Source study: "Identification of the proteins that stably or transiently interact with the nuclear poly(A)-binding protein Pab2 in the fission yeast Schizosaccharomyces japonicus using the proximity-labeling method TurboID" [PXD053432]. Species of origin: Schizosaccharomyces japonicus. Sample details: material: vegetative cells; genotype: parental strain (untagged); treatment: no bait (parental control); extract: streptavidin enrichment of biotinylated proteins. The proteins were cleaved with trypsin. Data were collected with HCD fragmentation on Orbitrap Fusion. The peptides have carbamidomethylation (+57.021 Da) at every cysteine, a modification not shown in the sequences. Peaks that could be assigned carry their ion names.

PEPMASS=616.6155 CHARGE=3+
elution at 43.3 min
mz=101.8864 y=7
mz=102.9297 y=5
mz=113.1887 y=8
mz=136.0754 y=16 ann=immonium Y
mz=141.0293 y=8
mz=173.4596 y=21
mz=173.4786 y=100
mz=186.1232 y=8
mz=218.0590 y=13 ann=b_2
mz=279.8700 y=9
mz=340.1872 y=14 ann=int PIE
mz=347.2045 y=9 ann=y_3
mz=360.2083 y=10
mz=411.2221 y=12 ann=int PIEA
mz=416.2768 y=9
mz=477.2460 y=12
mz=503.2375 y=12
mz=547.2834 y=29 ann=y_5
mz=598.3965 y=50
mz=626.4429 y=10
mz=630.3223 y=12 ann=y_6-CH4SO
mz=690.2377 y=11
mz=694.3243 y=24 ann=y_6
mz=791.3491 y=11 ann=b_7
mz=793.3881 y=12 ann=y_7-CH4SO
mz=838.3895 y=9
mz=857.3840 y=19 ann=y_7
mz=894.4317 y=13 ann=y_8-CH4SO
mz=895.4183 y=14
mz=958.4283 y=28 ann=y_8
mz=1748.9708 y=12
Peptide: GCYPIEAVTYM[+15.9949]AETAR
Confidence: fairly high
Calculated monoisotopic mass: 1846.8230 Da
Precursor mass error: +0.9 ppm
Share of listed intensity explained: 40%
Residues whose order the peaks leave open: G1-C2, Y3-A7, A12-E13, T14-R16